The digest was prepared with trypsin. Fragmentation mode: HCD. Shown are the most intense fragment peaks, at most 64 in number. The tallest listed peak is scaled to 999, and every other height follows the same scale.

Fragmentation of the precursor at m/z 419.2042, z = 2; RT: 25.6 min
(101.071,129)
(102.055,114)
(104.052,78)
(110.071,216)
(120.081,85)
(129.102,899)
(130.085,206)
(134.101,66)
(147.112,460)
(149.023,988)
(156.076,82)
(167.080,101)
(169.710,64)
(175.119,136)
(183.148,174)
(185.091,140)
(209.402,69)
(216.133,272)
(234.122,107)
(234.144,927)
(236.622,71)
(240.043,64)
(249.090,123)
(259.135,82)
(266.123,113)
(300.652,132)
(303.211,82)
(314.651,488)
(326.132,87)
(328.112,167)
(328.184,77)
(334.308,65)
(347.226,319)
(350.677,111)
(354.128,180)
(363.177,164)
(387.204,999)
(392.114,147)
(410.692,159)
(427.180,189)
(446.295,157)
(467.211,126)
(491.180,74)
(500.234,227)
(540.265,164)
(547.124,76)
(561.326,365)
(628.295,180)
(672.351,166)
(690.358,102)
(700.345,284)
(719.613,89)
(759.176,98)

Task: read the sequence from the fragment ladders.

The precursor m/z of 419.2042 at charge 2+ translates to a neutral mass of 836.394 Da.

y series, C-terminal residue first, counted from water plus a proton (19.018):
y1 147.112: +128.094 = K
y2 234.144: +87.032 = S
y3 347.226: +113.082 = L/I
y4 446.295: +99.069 = V
y5 561.326: +115.031 = D
y6 690.358: +129.032 = E
Going from the last y ion to the whole peptide (MH+): 147.04 = M(+15.99)

Take a proton (1.007) as the start and read the b series from the N-terminus:
b ion 392.114: +391.107 = a stretch that the mass alone does not identify
b ion 491.180: +99.066 = V
From the end of the b ladder to the whole peptide (MH+, less water): 328.21 = a stretch that the mass alone does not identify

With a calculated mass of 836.395 Da, M[Oxidation]EDVISK is the matched peptide. The steps do not tell L from I, so the letters chosen there are not shown by the ladders.

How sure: 0.99
Fragment matches: 102.055 imm E | 104.052 imm M | 129.102 y1-H2O | 130.085 y1-NH3 | 147.112 y1 | 216.133 y2-H2O | 234.144 y2 | 249.090 a2 | 328.112 b3-CH4SO | 328.184 int DVI | 347.226 y3 | 387.204 precursor-CH4SO 2+ | 392.114 b3 | 410.692 precursor-NH3 2+ | 427.180 b4-CH4SO | 446.295 y4 | 491.180 b4 | 540.265 b5-CH4SO | 561.326 y5 | 672.351 y6-H2O | 690.358 y6